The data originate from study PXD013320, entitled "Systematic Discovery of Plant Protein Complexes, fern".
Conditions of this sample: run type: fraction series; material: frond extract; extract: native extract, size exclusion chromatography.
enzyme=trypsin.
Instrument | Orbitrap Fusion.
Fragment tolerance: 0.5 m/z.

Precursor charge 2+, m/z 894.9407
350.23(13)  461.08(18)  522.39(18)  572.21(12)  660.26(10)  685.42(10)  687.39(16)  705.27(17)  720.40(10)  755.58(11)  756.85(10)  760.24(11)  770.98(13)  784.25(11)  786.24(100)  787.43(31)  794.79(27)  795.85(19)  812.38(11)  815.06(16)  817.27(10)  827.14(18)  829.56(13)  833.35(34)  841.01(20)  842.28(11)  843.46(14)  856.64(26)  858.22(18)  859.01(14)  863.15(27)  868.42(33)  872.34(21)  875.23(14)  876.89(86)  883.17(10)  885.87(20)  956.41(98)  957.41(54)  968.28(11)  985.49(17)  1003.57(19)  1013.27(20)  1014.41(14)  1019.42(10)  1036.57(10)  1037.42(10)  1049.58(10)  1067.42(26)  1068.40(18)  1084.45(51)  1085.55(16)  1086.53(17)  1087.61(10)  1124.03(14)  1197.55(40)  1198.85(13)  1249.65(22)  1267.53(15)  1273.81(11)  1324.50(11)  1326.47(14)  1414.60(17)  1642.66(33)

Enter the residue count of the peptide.
Residue count: 15.

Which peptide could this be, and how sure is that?
  LSFDELQGLTYM(ox)EVK [99%]

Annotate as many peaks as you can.
b6 (705.27), y6 (786.24), y6 13C (787.43), y13^2 (794.79), b7 (833.35), b8-18 (872.34), parent-18^2 (885.87), y8 (956.41), y8 13C (957.41), b9-18 (985.49), b9 (1003.57), y9-17 (1067.42), y9-17 13C (1068.40), y9 (1084.45), y9 13C (1085.55), b10-18 (1086.53), b10-18 13C (1087.61), y10 (1197.55), b11-18 (1249.65), b11 (1267.53), y11 (1326.47), b12 (1414.60), b14 (1642.66)

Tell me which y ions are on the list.
y6, y8, y9, y10, y11 and y13.

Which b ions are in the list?
b6, b7, b9, b11, b12 and b14.

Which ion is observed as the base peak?
m/z 786.24 = y6; the last 6 residues (TYMEVK), charge 1+.

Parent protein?
33 kDa subunit of oxygen evolving system of photosystem II (KP509_13G017600, A0A8T2TH01), residues 90 to 104.